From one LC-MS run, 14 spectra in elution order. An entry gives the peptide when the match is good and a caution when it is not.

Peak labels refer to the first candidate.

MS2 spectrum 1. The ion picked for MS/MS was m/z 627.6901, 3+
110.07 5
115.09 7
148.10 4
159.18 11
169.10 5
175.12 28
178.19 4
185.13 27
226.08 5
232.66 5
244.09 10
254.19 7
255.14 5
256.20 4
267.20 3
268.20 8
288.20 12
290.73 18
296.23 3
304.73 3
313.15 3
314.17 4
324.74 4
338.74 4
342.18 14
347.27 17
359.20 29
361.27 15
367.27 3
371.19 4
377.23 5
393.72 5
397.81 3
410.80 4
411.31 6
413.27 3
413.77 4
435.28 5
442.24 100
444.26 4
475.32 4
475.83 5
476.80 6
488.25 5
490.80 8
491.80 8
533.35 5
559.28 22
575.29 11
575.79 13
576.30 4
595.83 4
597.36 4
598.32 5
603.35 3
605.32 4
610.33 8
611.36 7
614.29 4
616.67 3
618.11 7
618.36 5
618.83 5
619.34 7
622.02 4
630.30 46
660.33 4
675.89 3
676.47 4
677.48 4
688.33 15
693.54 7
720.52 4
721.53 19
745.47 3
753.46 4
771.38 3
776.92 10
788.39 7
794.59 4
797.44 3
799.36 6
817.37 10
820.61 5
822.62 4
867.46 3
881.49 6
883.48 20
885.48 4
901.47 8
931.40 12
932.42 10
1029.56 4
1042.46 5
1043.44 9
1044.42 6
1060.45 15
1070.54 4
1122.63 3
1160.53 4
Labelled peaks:
175.12	y1 +R
288.20	y2 +I
660.33	y5 +ENE
788.39	y6 +Q
901.47	y7 +L
776.92	y13^2
753.46	b7
377.23	b7^2
490.80	b9^2 +VQ
611.36	b11^2 +LQ
675.89	b12^2 +E
797.44	b14^2 +NE
771.38	y6-NH3
883.48	y7-H2O
622.02	parent-NH3^3
Interpretation: (+28.03)-GSK(+28.03)PGK(+28.03)NVQLQENEIR
ID confidence: possible
Competing matches: n/a

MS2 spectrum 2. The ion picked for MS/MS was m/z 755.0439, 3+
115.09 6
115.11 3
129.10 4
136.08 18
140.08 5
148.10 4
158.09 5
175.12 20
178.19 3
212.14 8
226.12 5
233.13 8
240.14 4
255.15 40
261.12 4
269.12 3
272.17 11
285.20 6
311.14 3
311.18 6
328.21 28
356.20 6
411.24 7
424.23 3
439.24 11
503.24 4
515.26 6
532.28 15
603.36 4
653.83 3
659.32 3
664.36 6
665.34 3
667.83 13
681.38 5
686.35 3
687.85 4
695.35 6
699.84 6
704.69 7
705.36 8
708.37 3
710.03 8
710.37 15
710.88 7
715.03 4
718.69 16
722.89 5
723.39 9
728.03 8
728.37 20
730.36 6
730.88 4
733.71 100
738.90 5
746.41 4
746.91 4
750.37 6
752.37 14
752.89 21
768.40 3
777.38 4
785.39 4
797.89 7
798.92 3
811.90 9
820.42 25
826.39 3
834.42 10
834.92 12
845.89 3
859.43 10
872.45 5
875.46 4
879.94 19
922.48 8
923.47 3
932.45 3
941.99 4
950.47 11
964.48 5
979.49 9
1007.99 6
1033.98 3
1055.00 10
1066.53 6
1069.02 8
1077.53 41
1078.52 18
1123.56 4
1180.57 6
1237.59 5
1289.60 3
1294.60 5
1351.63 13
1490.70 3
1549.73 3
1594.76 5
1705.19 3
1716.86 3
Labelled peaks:
175.12	y1 +R
272.17	y2 +P
532.28	y4 +PY
695.35	y5 +Y
752.37	y6 +G
922.48	y8 +GI
979.49	y9 +G
1066.53	y10 +S
1123.56	y11 +G
1180.57	y12 +G
1237.59	y13 +G
1294.60	y14 +G
1351.63	y15 +G
768.40	y16^2 +R(+28.03)
356.20	b3 +R(+28.03)GN
503.24	b4 +M(+15.99)
699.84	b15^2
158.09	y1-NH3
255.15	y2-NH3
515.26	y4-NH3
872.45	y18-NH3^2
439.24	b4-CH4SO
328.21	a3
733.71	parent-CH4SO^3
136.08	imm Y
Interpretation: R(+28.03)GNM(+15.99)PQR(+28.03)GGGGGSGGIGYPYPR
ID confidence: probable
Competing matches: n/a
Elemental formula: C96H151N33O29S | Precursor mass error: +1.0 ppm | Order not shown by the fragments: R1-N3, P5-Q6, P19-Y20

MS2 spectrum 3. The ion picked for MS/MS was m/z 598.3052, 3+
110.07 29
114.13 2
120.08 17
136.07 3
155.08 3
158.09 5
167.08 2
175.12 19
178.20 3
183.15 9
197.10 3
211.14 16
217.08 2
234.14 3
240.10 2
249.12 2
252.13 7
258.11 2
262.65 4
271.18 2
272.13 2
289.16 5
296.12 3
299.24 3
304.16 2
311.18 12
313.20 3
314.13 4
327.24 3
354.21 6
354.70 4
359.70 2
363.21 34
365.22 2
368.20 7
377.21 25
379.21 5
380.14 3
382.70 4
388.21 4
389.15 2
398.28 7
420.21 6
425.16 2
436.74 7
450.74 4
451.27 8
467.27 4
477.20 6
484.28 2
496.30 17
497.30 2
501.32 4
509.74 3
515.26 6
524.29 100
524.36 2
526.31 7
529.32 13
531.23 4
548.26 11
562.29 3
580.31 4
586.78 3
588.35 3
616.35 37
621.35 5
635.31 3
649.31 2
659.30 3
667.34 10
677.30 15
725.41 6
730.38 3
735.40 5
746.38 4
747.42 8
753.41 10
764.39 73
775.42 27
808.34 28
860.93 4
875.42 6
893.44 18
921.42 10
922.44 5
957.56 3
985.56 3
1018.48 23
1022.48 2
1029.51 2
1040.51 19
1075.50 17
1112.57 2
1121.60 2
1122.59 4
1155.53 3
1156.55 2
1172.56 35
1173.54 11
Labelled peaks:
175.12	y1 +R
451.27	y3 +YI
580.31	y4 +E
667.34	y5 +S
764.39	y6 +P
382.70	y6^2
893.44	y7 +E
1040.51	y8 +F
327.24	b3 +AK(+28.03)V
398.28	b4 +A
529.32	b5 +M
616.35	b6 +S
753.41	b7 +H
377.21	b7^2
450.74	b8^2 +F
1029.51	b9 +E
515.26	b9^2
158.09	y1-NH3
271.18	y2-NH3
746.38	y6-H2O
875.42	y7-H2O
211.14	b2-NH3
735.40	b7-H2O
368.20	b7-H2O^2
299.24	a3
501.32	a5
588.35	a6
725.41	a7
217.08	internal SE
296.12	internal EPS-H2O
314.13	internal EPS
380.14	internal SEY
477.20	internal PSEY
110.07	imm H
120.08	imm F
136.07	imm Y
Interpretation: AK(+28.03)VAMSHFEPSEYIR
ID confidence: probable
Competing matches: n/a
Elemental formula: C81H125N21O23S | Precursor mass error: -2.2 ppm | Order not shown by the fragments: A1-V3, Y13-I14

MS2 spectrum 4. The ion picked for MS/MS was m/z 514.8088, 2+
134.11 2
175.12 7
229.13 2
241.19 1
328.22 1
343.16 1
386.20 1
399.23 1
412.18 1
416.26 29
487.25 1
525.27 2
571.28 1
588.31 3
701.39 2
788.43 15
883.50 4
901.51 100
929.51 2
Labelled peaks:
175.12	y1 +R
416.26	y4 +GIA
588.31	y6 +GD
701.39	y7 +I
788.43	y8 +S
901.51	y9 +L
241.19	b2 +(+28.03)-VL
328.22	b3 +S
229.13	y2-NH3
399.23	y4-NH3
571.28	y6-NH3
386.20	y8-NH3^2
883.50	y9-H2O
343.16	internal IGDG
Interpretation: (+28.03)-VLSIGDGIAR
ID confidence: probable
Competing matches: n/a
Elemental formula: C45H81N13O14 | Precursor mass error: +0.4 ppm | Order not shown by the fragments: G5-D6, G7-A9

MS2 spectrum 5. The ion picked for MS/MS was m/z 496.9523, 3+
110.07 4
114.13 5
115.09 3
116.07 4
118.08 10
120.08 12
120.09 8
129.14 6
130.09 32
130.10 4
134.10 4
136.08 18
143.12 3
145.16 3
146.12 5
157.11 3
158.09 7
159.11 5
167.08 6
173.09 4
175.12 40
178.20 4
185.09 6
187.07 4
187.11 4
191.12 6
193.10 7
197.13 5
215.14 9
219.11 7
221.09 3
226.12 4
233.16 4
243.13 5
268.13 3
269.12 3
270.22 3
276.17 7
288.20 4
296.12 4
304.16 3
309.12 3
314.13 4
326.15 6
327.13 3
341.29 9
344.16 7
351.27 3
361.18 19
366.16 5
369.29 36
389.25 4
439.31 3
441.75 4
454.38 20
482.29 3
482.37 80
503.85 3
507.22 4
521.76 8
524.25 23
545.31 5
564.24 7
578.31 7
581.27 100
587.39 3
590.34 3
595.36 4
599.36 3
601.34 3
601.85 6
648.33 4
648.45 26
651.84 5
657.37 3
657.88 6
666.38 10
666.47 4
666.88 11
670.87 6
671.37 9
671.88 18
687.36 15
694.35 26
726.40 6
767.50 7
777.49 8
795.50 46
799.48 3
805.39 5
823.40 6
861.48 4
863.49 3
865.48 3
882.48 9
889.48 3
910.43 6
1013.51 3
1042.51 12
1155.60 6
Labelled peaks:
175.12	y1 +R
304.16	y2 +E
361.18	y3 +G
524.25	y4 +Y
581.27	y5 +G
694.35	y6 +L
823.40	y7 +E
910.43	y8 +S
270.22	b2 +K(+28.03)L
369.29	b3 +V
482.37	b4 +I
795.50	b7 +PSE
157.11	y1-H2O
158.09	y1-NH3
344.16	y3-NH3
507.22	y4-NH3
564.24	y5-NH3
805.39	y7-H2O
351.27	b3-H2O
648.45	b6-H2O
777.49	b7-H2O
389.25	b7-H2O^2
129.14	a1
341.29	a3
454.38	a4
767.50	a7
167.08	internal PS-H2O
185.09	internal PS
187.07	internal GE
193.10	internal GY-CO
215.14	internal EL-CO
221.09	internal GY
243.13	internal EL
296.12	internal PSE-H2O
314.13	internal PSE
136.08	imm Y
Interpretation: K(+28.03)LVIPSELGYGER
ID confidence: probable
Competing matches: n/a
Elemental formula: C68H113N17O20 | Precursor mass error: +0.2 ppm | Order not shown by the fragments: K1-L2

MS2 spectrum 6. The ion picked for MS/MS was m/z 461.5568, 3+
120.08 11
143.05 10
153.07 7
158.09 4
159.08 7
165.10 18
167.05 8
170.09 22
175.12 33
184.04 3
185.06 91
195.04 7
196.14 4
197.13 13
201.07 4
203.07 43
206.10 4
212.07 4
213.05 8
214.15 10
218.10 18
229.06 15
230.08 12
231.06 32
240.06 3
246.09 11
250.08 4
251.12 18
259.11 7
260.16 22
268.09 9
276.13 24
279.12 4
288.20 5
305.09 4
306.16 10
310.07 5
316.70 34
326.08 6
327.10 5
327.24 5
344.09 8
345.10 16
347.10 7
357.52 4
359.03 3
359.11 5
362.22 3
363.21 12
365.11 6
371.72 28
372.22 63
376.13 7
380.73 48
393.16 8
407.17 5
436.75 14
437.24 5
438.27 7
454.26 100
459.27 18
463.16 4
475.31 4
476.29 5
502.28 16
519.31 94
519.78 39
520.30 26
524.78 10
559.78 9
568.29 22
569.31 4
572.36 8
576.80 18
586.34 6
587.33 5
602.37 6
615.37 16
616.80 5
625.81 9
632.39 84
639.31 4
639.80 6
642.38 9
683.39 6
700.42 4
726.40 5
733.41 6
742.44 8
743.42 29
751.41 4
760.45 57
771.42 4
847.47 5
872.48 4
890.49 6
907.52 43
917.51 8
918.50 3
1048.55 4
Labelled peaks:
175.12	y1 +R
306.16	y2 +M
519.31	y4 +GK(+28.03)
260.16	y4^2
632.39	y5 +I
316.70	y5^2
760.45	y6 +Q
380.73	y6^2
907.52	y7 +F
454.26	y7^2
519.78	y8^2 +M
576.80	y9^2 +N
231.06	b2 +DD
345.10	b3 +N
158.09	y1-NH3
502.28	y4-NH3
615.37	y5-NH3
743.42	y6-NH3
372.22	y6-NH3^2
890.49	y7-NH3
568.29	y9-NH3^2
625.81	y10-NH3^2
213.05	b2-H2O
327.10	b3-H2O
203.07	a2
214.15	internal GK(+28.03)
218.10	internal NM-CO
230.08	internal DN
246.09	internal NM
251.12	internal MF-CO
276.13	internal FQ
279.12	internal MF
327.24	internal IGK(+28.03)
393.16	internal NMF
407.17	internal MFQ
120.08	imm F
Interpretation: DDNMFQIGK(+28.03)MR
ID confidence: probable
Competing matches: n/a
Elemental formula: C58H95N17O18S2 | Precursor mass error: +0.2 ppm | Order not shown by the fragments: G8-K9

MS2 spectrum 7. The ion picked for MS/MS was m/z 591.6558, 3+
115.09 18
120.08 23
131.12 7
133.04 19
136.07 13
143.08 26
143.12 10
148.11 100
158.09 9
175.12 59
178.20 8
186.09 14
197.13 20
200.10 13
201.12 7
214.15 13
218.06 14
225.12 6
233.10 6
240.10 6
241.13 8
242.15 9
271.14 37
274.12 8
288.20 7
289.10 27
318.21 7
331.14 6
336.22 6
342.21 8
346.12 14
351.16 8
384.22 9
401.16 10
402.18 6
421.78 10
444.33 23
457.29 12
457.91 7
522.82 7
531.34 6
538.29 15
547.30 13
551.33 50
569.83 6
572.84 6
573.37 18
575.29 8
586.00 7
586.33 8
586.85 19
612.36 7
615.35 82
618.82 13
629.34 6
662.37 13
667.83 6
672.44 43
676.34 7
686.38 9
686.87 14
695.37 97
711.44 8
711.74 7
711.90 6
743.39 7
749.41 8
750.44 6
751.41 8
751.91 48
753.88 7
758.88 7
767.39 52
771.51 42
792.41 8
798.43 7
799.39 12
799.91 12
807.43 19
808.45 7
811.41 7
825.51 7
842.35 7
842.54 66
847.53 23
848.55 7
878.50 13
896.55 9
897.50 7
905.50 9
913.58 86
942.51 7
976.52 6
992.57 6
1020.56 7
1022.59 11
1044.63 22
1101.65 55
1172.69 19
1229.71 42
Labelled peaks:
175.12	y1 +R
288.20	y2 +I
444.33	y3 +K(+28.03)
573.37	y4 +E
672.44	y5 +V
771.51	y6 +V
842.54	y7 +A
421.78	y7^2
913.58	y8 +A
457.29	y8^2
1044.63	y9 +M
522.82	y9^2
1101.65	y10 +G
551.33	y10^2
1172.69	y11 +A
586.85	y11^2
1229.71	y12 +G
615.35	y12^2
695.37	y13^2 +C(+57.02)
751.91	y14^2 +L
143.08	b2 +AA
271.14	b3 +Q
384.22	b4 +L
743.39	b15^2
158.09	y1-NH3
214.15	y3-NH3^2
825.51	y7-NH3
896.55	y8-NH3
686.38	y13-H2O^2
686.87	y13-NH3^2
807.43	y15-NH3^2
115.09	a2
186.09	internal GAG
200.10	internal AQ
218.06	internal C(+57.02)G
242.15	internal QL
274.12	internal LC(+57.02)
289.10	internal C(+57.02)GA
331.14	internal LC(+57.02)G
346.12	internal C(+57.02)GAG
402.18	internal QLC(+57.02)
133.04	imm C(cam)
Interpretation: AAQLC(+57.02)GAGMAAVVEK(+28.03)IR
ID confidence: probable
Competing matches: n/a
Elemental formula: C75H133N23O22S2 | Precursor mass error: +1.1 ppm | Order not shown by the fragments: none

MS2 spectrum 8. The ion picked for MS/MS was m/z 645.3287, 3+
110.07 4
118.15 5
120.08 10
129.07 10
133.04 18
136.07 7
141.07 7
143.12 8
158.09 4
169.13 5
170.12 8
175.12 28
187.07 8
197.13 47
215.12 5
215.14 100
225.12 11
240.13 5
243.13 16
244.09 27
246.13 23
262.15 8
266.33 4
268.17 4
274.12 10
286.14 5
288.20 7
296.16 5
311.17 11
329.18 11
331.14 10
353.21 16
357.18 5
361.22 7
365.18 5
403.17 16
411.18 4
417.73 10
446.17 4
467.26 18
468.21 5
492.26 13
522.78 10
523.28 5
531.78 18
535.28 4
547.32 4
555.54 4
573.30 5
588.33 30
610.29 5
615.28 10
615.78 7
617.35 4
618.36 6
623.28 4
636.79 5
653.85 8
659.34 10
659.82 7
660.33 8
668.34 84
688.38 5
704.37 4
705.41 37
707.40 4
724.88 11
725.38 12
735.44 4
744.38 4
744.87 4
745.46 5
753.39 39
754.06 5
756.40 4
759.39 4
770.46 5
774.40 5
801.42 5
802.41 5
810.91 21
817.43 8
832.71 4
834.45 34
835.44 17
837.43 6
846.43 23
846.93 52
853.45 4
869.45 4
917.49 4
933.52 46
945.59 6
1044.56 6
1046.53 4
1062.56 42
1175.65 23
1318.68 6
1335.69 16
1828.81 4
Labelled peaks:
175.12	y1 +R
262.15	y2 +S
361.22	y3 +V
492.26	y4 +M
705.41	y6 +GK(+28.03)
353.21	y6^2
834.45	y7 +E
417.73	y7^2
933.52	y8 +V
467.26	y8^2
1062.56	y9 +E
531.78	y9^2
1175.65	y10 +L
588.33	y10^2
1335.69	y11 +C(+57.02)
668.34	y11^2
724.88	y12^2 +L
753.39	y13^2 +G
810.91	y14^2 +D
846.43	y15^2 +A
243.13	b2 +EI
158.09	y1-NH3
688.38	y6-NH3
817.43	y7-NH3
1044.56	y9-H2O
522.78	y9-H2O^2
523.28	y9-NH3^2
659.34	y11-H2O^2
659.82	y11-NH3^2
744.38	y13-H2O^2
802.41	y14-NH3^2
837.43	y15-H2O^2
225.12	b2-H2O
296.16	b3-H2O
411.18	b4-H2O
468.21	b5-H2O
215.14	a2
187.07	internal AD
244.09	internal ADG
246.13	internal LC(+57.02)-CO
274.12	internal LC(+57.02)
286.14	internal DGL
331.14	internal GLC(+57.02)
357.18	internal IADG
403.17	internal C(+57.02)LE
446.17	internal DGLC(+57.02)
133.04	imm C(cam)
725.38	y12^2 M+1
Interpretation: EIADGLC(+57.02)LEVEGK(+28.03)MVSR
ID confidence: probable
Competing matches: n/a
Elemental formula: C81H140N22O28S2 | Precursor mass error: -0.3 ppm | Order not shown by the fragments: E1-I2, G12-K13

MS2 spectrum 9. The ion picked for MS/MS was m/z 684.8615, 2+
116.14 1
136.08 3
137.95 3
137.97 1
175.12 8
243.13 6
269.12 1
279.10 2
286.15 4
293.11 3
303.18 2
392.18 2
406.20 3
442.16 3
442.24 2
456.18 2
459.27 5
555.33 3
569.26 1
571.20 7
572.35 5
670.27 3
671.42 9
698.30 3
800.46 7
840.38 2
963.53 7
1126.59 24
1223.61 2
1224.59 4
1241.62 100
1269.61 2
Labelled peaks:
175.12	y1 +R
303.18	y2 +Q
459.27	y4 +GV
572.35	y5 +L
671.42	y6 +V
800.46	y7 +E
963.53	y8 +Y
1126.59	y9 +Y
1241.62	y10 +D
243.13	b2 +(+28.03)-VD
406.20	b3 +Y
569.26	b4 +Y
698.30	b5 +E
286.15	y2-NH3
442.24	y4-NH3
555.33	y5-NH3
1223.61	y10-H2O
1224.59	y10-NH3
279.10	internal DY
293.11	internal YE
392.18	internal YEV
442.16	internal DYY
456.18	internal YYE
571.20	internal DYYE
136.08	imm Y
Interpretation: (+28.03)-VDYYEVLGVQR
ID confidence: probable
Competing matches: n/a
Elemental formula: C63H97N15O19 | Precursor mass error: -0.1 ppm | Order not shown by the fragments: G8-V9

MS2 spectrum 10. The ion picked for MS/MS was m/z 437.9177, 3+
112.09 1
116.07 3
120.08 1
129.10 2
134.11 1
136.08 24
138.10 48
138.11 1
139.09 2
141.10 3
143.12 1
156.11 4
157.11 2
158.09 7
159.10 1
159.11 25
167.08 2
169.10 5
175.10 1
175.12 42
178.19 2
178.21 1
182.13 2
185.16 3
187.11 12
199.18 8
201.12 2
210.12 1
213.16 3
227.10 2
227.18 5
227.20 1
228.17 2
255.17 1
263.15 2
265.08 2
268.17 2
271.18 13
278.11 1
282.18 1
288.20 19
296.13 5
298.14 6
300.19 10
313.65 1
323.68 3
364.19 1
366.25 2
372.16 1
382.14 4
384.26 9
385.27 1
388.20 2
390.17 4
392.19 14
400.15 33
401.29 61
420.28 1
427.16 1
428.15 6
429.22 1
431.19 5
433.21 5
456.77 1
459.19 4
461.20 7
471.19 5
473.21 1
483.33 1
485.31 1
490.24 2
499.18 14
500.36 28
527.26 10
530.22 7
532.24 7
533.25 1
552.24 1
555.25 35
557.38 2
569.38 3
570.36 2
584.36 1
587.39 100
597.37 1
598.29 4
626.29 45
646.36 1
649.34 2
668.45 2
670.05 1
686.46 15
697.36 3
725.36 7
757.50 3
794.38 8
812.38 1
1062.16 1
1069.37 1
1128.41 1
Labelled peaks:
175.12	y1 +R
288.20	y2 +L
401.29	y3 +L
500.36	y4 +V
587.39	y5 +S
686.46	y6 +V
757.50	y7 +A
263.15	b2 +(+28.03)-HP
392.19	b3 +E
555.25	b4 +Y
626.29	b5 +A
313.65	b5^2
725.36	b6 +V
157.11	y1-H2O
158.09	y1-NH3
271.18	y2-NH3
384.26	y3-NH3
483.33	y4-NH3
569.38	y5-H2O
570.36	y5-NH3
668.45	y6-H2O
794.38	b7-H2O
364.19	a3
527.26	a4
697.36	a6
159.11	internal VS-CO
185.16	internal VL-CO
187.11	internal VS
199.18	internal LL-CO
213.16	internal VL
227.10	internal PE
227.18	internal LL
282.18	internal SVL-H2O
300.19	internal SVL
372.16	internal PEY-H2O
390.17	internal PEY
461.20	internal PEYA
112.09	imm R-NH3
136.08	imm Y
Interpretation: (+28.03)-HPEYAVSVLLR
ID confidence: probable
Competing matches: n/a
Elemental formula: C61H98N16O16 | Precursor mass error: -2.6 ppm | Order not shown by the fragments: H1-P2

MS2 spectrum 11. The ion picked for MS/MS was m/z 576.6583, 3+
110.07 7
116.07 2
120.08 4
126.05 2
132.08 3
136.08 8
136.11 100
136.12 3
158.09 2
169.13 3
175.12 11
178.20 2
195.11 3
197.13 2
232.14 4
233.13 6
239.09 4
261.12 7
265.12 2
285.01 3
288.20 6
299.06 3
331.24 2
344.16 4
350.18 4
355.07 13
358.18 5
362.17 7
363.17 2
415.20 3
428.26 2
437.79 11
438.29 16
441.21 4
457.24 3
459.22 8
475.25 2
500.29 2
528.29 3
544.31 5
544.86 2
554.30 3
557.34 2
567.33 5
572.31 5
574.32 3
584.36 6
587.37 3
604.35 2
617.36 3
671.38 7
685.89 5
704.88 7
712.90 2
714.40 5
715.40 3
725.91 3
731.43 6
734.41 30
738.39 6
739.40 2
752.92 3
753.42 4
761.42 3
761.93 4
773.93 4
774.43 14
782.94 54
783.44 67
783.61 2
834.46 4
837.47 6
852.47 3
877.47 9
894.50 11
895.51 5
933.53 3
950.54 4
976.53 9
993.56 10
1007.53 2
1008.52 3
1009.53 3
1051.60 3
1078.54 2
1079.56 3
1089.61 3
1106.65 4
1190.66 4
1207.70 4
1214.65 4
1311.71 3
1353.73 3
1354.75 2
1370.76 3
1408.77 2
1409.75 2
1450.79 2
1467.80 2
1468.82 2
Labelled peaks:
175.12	y1 +R
232.14	y2 +G
584.36	y5 +PVR
731.43	y6 +F
894.50	y7 +Y
993.56	y8 +V
1106.65	y9 +I
1207.70	y10 +T
604.35	y10^2
1370.76	y11 +Y
685.89	y11^2
1467.80	y12 +P
734.41	y12^2
782.94	y13^2 +P
158.09	y1-NH3
567.33	y5-NH3
714.40	y6-NH3
877.47	y7-NH3
976.53	y8-NH3
1089.61	y9-NH3
1190.66	y10-NH3
1353.73	y11-NH3
1450.79	y12-NH3
725.91	y12-NH3^2
773.93	y13-H2O^2
774.43	y13-NH3^2
136.11	a1
169.13	internal PV-CO
195.11	internal PP
197.13	internal PV
233.13	internal PY-CO
261.12	internal PY
265.12	internal YT
344.16	internal PYT-H2O
358.18	internal PPY
362.17	internal PYT
459.22	internal PPYT
475.25	internal PYTI
572.31	internal PPYTI
574.32	internal PYTIV
671.38	internal PPYTIV
120.08	imm F
136.08	imm Y
783.44	y13^2 M+1
Interpretation: (+32.06)-MPPYTIVYFPVRGR
ID confidence: probable
Competing matches: n/a
Elemental formula: C83H122[2H]4N20O18S | Precursor mass error: -0.0 ppm | Order not shown by the fragments: P10-R12

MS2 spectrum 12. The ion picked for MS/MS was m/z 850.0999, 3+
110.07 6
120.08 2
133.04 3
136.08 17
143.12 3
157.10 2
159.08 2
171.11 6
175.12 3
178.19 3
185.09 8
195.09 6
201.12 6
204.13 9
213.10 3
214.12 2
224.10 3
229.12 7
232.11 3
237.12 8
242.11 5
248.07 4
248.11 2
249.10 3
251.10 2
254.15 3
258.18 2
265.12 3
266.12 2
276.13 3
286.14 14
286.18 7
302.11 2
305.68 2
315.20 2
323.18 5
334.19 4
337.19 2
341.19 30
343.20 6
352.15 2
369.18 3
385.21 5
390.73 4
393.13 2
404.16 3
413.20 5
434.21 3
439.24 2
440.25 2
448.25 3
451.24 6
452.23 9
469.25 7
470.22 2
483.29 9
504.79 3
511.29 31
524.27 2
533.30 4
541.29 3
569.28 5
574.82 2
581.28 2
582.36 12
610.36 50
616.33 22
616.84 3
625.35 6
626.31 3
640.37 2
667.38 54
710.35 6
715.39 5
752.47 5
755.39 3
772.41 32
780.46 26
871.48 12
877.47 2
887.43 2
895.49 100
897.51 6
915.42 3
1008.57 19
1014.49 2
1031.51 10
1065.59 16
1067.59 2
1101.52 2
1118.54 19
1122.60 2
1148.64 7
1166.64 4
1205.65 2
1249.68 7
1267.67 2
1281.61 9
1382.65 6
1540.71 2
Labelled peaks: nothing assigned
Interpretation: no peptide assigned

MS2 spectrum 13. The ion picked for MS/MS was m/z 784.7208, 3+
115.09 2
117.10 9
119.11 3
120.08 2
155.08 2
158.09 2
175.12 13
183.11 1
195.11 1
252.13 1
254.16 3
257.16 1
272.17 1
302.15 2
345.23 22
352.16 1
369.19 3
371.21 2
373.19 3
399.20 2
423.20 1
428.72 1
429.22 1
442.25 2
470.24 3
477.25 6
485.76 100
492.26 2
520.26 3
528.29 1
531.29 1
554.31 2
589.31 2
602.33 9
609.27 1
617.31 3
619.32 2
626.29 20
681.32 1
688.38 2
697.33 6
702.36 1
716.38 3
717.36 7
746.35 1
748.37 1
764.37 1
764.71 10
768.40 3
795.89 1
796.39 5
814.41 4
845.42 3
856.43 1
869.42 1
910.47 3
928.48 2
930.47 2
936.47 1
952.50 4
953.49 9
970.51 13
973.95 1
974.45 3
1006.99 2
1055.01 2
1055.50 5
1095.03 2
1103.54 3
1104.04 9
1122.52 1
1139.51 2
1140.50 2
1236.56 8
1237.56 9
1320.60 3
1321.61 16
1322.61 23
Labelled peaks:
175.12	y1 +R
345.23	y3 +AV
531.29	y5 +AD
602.33	y6 +A
717.36	y7 +D
970.51	y9 +PR
485.76	y9^2
681.32	y12^2 +FED
1055.01	y19^2
1103.54	y20^2 +P
158.09	y1-NH3
257.16	y2-NH3
442.25	y4-H2O
856.43	y8-NH3
428.72	y8-NH3^2
952.50	y9-H2O
953.49	y9-NH3
477.25	y9-NH3^2
1095.03	y20-NH3^2
119.11	a1
155.08	internal PG
195.11	internal PP
252.13	internal PPG
254.16	internal PR
302.15	internal PGF
369.19	internal DPR
373.19	internal PGFA
399.20	internal PPGF
423.20	internal GFAF
470.24	internal PPGFA
520.26	internal PGFAF
617.31	internal PPGFAF
619.32	internal PGFAFV
626.29	internal PRDAAD
120.08	imm F
429.22	y8-NH3^2 M+1
Interpretation: (+32.06)-NPPGFAFVEFEDPRDAADAVR
ID confidence: possible
Competing matches: n/a

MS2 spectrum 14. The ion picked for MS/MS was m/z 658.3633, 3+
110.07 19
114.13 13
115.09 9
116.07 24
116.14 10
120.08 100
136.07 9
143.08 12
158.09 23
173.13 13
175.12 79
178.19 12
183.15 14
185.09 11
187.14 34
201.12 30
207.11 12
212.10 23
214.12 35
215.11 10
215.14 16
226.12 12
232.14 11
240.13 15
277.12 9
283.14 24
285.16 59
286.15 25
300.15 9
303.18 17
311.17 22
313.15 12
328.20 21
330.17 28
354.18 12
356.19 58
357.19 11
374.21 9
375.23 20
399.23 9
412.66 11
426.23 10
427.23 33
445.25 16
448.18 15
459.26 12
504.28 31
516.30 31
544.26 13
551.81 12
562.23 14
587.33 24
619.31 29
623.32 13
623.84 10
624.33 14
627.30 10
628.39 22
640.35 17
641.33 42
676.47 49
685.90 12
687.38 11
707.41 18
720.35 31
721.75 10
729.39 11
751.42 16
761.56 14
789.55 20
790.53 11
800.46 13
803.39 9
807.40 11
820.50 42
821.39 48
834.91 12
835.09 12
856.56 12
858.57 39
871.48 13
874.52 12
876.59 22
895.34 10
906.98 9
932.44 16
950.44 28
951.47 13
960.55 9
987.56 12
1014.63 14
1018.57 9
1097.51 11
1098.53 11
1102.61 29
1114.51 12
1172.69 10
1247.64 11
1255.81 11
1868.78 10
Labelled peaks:
175.12	y1 +R
232.14	y2 +G
303.18	y3 +A
374.21	y4 +A
445.25	y5 +A
516.30	y6 +A
587.33	y7 +A
729.39	y9 +AA
871.48	y11 +AA
226.12	b3 +PGA
426.23	b5 +LS
707.41	b8 +PLA
820.50	b9 +I
1102.61	b12 +PNA
158.09	y1-NH3
215.11	y2-NH3
286.15	y3-NH3
357.19	y4-NH3
641.33	y8-NH3
214.12	internal AAA
283.14	internal PNA
285.16	internal AAAA
Interpretation: PGALSPLAIPNAAAAAAAAAAGR
ID confidence: probable
Competing matches: n/a
Elemental formula: C86H145N27O26 | Precursor mass error: -8.8 ppm | Order not shown by the fragments: P1-A3, L4-S5, P6-A8, P10-A12

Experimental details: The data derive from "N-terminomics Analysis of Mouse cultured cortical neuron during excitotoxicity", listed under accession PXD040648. Source species: Mus musculus. RIPA lysates, acetone precipitation, reduction/alkylation, light/heavy formaldehyde dimethylation, 1:1 mixing, trypsin digestion, polyglycerol-aldehyde negative selection of N-terminal peptides (TAILS), SDB-RPS desalting, fractionation, LC-MS/MS on LTQ-Orbitrap. Sample conditions: strain: C57BL/6; material: primary cortical neurons (embryonic, 7 days in vitro); medium: neurobasal medium with B27; extract: N-terminal peptide enrichment (TAILS); fraction: fraction 2. enzyme=trypsin. The peptide ions were fragmented by HCD; the mass spectrometer was LTQ Orbitrap.